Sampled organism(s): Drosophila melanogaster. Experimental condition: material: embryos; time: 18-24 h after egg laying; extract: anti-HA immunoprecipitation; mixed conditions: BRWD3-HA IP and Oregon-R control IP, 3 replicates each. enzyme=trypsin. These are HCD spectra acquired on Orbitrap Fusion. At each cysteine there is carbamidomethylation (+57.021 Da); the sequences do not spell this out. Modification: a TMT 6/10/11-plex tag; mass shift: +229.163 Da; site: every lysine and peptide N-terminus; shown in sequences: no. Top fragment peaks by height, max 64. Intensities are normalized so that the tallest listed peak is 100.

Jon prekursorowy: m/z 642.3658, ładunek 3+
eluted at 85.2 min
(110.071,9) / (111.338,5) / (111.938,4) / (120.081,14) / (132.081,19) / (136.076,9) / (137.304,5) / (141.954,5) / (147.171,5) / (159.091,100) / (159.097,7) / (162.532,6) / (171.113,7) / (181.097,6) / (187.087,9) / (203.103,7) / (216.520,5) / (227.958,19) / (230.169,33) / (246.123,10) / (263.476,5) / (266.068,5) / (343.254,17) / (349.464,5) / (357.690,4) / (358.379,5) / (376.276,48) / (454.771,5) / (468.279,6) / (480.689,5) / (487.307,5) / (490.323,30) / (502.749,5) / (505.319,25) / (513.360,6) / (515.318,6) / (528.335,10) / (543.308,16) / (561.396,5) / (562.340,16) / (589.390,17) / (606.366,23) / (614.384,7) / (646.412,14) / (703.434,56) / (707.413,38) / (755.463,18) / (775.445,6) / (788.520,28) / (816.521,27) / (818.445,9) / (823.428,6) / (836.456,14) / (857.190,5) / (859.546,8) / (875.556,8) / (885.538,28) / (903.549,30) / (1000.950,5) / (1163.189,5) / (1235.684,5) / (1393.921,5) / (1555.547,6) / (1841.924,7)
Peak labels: 120.081 is imm F, 159.091 is imm W, 171.113 is int. GL, 203.103 is int. TT, 230.169 is intact tag, 343.254 is b1, 376.276 is y1, 487.307 is y2-H2O, 490.323 is b2, 505.319 is y2, 561.396 is a3, 589.390 is b3, 606.366 is y3, 646.412 is b4, 703.434 is b5, 707.413 is y4, 788.520 is a6, 816.521 is b6, 818.445 is y5-H2O, 836.456 is y5, 875.556 is a7, 885.538 is b7-H2O, 903.549 is b7
Hits:
- LFVGGLSWETTEK (confidence 0.99)
Chemical formula: C84[13C]8H143N17[15N]2O25
Precursor mass error: +2.3 ppm
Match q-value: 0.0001
Protein's organism: Drosophila melanogaster
Stretches of unproven order: none